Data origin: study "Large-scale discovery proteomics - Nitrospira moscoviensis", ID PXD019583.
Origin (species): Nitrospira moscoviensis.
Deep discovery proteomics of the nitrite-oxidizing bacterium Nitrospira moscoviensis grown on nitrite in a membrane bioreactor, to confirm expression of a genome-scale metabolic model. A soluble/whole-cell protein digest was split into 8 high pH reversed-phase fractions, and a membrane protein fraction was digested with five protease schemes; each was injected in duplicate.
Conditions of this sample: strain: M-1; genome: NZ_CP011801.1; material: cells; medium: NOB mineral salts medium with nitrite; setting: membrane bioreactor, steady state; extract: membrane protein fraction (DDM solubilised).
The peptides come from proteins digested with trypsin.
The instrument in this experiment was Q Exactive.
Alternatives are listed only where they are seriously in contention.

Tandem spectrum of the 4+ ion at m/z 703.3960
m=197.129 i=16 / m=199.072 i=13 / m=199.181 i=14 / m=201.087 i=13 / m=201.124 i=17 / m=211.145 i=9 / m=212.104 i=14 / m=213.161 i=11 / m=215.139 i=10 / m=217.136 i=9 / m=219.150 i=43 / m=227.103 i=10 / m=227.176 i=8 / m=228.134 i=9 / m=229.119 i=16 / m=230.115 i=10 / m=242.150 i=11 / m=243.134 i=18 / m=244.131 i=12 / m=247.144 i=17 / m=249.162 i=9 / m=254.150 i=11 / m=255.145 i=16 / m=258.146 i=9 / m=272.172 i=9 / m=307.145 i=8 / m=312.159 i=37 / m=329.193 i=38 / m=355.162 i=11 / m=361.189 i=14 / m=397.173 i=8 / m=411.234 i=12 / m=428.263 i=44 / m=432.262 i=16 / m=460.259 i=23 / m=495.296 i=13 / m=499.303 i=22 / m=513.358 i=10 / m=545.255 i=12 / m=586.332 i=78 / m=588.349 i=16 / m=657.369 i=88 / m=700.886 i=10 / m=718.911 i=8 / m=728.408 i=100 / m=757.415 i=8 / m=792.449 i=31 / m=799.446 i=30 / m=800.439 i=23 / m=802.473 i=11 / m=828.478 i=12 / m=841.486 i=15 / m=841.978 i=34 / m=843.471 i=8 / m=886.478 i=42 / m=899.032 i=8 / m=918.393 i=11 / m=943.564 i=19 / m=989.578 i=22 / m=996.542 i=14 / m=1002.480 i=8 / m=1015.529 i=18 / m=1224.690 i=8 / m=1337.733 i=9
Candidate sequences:
* VFGGVKPGVTKEEALAVLESAAASAVGPR (99%)
Modifications: none | Calculated mass: 2809.5338 Da | Precursor mass error: +7.5 ppm | Share of listed intensity explained: 67% | Backbone bonds with an ion: 17 of 28 | Species: Nitrospira moscoviensis | Precursor neutral mass: 2809.555 Da | Stretches of unproven order: V1-F2, P7-V9, T10-A16, P28-R29
Peak labels: int(EA) at 201.087; int(VT) at 201.124; int(SAA-H2O) at 212.104; int(VL) at 213.161; int(LE-CO) at 215.139; a2 at 219.150; int(AVG) at 228.134; int(SAA) at 230.115; int(LE) at 243.134; b2 at 247.144; int(PGV) at 254.150; y2-NH3 at 255.145; int(KE) at 258.146; y2 at 272.172; y3 at 329.193; b4 at 361.189; y4-NH3 at 411.234; y4 at 428.263; a5 at 432.262; b5 at 460.259; y5 at 499.303; y6 at 586.332; b6 at 588.349; y7 at 657.369; y8 at 728.408; b16 2+ at 792.449; y9 at 799.446; b9 at 841.486; b17 2+ at 841.978; y10 at 886.478; y11 at 1015.529